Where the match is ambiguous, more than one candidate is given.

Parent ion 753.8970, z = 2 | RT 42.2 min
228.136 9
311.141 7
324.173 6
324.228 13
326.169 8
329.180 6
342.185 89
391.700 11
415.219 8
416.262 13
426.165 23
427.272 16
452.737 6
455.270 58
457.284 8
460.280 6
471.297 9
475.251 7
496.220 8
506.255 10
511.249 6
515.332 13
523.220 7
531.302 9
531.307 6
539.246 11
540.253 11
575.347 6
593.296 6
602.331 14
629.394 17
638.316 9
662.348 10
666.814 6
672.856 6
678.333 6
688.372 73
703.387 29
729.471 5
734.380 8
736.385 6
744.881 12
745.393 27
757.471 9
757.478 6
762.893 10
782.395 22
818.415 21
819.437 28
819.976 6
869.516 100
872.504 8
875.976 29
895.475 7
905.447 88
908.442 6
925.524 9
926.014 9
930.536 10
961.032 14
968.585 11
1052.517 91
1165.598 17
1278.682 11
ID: MPLLFSDGMVLQR
Match probability: 75%
Next best: MPLIFSDGMVLQR (15%)
Fragment annotation under the best match:
1052.517  y9+
342.185  b3+
905.447  y8+
688.372  y12++
455.270  b4+
703.387  y6+
818.415  y7+
1165.598  y10+
427.272  a4+
602.331  b5+
324.228  internal-PLL
515.332  y4+
416.262  y3+
744.881  precursor-H2O++
1278.682  y11+
471.297  internal-PLLF
324.173  b3-H2O+

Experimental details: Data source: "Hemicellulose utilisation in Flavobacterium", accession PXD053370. Sample species: Flavobacterium sp. F52. Recorded for this sample: strain: DSM2064 (UW101); material: whole cells; medium: minimal A medium with xyloglucan. The proteins were cleaved with trypsin. Measurements were performed with Orbitrap Fusion as the instrument.